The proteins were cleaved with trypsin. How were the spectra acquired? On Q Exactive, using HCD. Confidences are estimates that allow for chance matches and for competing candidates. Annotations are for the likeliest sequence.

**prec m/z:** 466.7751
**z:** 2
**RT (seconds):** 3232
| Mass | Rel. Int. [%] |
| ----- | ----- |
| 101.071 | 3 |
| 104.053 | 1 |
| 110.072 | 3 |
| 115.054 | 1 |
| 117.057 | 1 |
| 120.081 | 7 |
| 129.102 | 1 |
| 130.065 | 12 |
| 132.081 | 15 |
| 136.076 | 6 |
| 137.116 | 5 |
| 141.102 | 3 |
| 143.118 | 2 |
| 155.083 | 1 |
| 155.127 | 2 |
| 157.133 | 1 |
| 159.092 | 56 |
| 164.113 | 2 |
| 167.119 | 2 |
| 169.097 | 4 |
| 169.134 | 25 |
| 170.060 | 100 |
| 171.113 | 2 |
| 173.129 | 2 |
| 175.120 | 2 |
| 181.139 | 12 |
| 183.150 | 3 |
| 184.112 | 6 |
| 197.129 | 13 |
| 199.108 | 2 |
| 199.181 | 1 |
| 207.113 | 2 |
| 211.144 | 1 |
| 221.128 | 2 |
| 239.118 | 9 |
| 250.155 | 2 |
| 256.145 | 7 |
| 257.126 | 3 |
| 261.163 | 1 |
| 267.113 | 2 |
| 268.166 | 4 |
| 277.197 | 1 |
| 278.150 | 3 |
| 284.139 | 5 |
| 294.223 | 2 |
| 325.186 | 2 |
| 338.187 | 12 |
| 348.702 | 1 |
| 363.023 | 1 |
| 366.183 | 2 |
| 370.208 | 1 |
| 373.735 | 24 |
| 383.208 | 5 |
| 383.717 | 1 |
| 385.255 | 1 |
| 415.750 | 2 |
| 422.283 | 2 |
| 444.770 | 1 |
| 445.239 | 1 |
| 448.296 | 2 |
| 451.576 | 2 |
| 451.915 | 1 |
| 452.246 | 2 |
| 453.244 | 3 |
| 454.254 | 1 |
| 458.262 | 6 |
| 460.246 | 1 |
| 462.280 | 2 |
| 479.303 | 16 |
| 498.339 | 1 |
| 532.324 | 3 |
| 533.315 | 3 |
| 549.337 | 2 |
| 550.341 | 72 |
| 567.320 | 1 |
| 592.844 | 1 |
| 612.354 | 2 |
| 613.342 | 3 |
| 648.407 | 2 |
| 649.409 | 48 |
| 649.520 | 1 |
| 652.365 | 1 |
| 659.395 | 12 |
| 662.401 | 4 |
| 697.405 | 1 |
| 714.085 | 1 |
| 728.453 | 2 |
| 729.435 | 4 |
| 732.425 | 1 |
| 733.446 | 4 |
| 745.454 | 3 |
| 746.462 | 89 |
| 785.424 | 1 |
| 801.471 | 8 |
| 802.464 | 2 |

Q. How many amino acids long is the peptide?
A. 8 residues long.

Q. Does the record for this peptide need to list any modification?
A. Yep: a heavy SILAC label on R8.

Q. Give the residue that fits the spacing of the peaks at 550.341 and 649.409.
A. Gap: 99.068 | Match: valine (V) | Residue mass: 99.068

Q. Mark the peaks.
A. 181.139 -> y1; 294.223 -> y2; 422.283 -> y3; 479.303 -> y4; 550.341 -> y5; 649.409 -> y6; 746.462 -> y7; 373.735 -> y7^2; 284.139 -> b2; 383.208 -> b3; 164.113 -> y1-NH3; 277.197 -> y2-NH3; 462.280 -> y4-NH3; 533.315 -> y5-NH3; 729.435 -> y7-NH3; 256.145 -> a2; 458.262 -> prec-NH3^2; 143.118 -> VA-CO internal; 169.134 -> PV-CO internal; 171.113 -> VA internal; 197.129 -> PV internal; 257.126 -> AGQ internal; 268.166 -> PVA internal; 325.186 -> PVAG internal; 370.208 -> AGQI internal; 453.244 -> PVAGQ internal; 101.071 -> immonium Q; 159.092 -> immonium W

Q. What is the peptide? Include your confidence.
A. {"WPVAGQIR(+6.02)": "secure, 99%"}

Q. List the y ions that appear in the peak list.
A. y1, y2, y3, y4, y5, y6 and y7.

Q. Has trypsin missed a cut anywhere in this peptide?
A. None present.

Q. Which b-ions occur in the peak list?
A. b2 and b3.